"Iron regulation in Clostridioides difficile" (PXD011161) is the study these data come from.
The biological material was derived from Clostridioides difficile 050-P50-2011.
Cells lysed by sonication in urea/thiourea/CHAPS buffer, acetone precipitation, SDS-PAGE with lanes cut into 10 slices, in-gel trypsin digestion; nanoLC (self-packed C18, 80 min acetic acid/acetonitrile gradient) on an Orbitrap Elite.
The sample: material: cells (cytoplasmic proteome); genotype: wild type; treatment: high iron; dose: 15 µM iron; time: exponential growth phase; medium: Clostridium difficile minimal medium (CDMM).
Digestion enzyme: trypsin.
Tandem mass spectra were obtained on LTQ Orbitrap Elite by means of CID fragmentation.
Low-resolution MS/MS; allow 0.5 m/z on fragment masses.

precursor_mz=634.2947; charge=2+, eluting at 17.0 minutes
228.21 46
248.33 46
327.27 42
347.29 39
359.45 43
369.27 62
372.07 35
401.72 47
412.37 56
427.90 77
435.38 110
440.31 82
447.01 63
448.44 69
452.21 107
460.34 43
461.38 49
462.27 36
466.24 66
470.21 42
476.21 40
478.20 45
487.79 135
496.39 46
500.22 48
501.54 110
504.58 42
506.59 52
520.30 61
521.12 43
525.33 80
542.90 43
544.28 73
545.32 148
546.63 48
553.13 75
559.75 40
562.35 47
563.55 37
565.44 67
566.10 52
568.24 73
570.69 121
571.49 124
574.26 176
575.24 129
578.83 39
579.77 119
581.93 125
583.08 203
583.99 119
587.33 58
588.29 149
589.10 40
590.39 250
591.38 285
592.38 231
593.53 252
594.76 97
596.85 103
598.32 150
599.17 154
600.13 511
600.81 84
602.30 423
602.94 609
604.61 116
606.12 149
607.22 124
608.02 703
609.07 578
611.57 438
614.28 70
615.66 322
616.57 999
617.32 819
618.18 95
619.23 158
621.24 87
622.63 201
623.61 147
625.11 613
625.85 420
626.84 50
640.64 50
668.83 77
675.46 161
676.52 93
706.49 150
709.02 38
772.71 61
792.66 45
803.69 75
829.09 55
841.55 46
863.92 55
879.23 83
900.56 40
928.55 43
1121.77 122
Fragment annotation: y3 347.29, y4 448.44, y5-NH3 545.32, y5 562.35, b5 593.53, precursor-H2O 2+ 625.11, y6 675.46, y6 13C 676.52, b6 706.49, y7 803.69, y8-H2O 900.56, b10 1121.77
Best hit: SDM(ox)DKLNTAEK
Confidence: almost certain, 98%
PTMs: oxidation on M3; Calculated mass: 1266.5762 Da; Error: -1.1 ppm; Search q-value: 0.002; Measured neutral mass: 1266.575 Da